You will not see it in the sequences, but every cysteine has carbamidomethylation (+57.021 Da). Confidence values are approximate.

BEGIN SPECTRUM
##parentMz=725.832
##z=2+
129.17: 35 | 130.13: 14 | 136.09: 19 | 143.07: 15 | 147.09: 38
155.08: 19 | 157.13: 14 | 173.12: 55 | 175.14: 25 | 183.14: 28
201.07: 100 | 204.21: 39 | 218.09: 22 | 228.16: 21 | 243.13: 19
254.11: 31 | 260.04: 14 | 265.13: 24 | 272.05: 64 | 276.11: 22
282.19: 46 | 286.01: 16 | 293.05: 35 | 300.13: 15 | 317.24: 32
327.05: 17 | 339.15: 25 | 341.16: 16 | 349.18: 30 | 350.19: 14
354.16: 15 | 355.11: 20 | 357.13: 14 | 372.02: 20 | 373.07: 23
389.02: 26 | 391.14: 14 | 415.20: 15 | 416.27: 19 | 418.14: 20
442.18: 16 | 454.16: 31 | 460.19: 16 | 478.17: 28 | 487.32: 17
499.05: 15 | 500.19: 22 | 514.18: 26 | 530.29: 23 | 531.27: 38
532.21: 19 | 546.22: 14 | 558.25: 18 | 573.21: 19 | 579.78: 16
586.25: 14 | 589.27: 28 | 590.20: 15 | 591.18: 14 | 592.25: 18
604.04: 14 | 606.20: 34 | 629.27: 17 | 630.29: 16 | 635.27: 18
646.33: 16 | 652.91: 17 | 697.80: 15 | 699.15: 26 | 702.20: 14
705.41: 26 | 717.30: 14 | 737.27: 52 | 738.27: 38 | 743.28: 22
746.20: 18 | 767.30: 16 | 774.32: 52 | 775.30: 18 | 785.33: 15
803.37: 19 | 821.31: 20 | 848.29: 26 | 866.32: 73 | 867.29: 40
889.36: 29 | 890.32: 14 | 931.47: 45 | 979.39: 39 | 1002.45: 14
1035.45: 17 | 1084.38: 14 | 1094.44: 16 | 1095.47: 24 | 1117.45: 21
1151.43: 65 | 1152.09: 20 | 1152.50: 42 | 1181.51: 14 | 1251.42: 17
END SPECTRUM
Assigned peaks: 147.09 -> y1, 218.09 -> y2, 349.18 -> y3, 478.17 -> y4, 606.20 -> y5, 737.27 -> y6, 866.32 -> y7, 979.39 -> y8, 1094.44 -> y9, 1151.43 -> y10, 201.07 -> b2, 300.13 -> b3, 357.13 -> b4, 460.19 -> y4-H2O, 848.29 -> y7-H2O, 339.15 -> b4-H2O, 454.16 -> b5-H2O, 1084.38 -> b10-H2O, 173.12 -> a2, 272.05 -> a3, 867.29 -> y7 13C
ID: EAVGDLEMQEMAK (confident)
Mods: none
Calculated mass: 1449.6480 Da
Cleavages seen: 11 of 12
Source protein: Peptide chain release factor 1 (prfA, Q110D7)
Taxon: Trichodesmium erythraeum
Neutral mass: 1449.649 Da

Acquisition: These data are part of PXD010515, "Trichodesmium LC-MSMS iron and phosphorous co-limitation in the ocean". Origin (species): Trichodesmium erythraeum IMS101. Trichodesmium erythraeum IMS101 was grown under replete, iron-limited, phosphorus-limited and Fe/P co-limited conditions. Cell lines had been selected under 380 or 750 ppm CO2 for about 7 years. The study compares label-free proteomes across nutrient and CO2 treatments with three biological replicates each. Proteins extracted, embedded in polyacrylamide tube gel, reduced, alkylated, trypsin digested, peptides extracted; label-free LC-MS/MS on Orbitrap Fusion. The sample: strain: IMS101. Digest: trypsin. Measurements were performed with Orbitrap Fusion as the instrument. Low-resolution MS/MS; allow 0.5 m/z on fragment masses.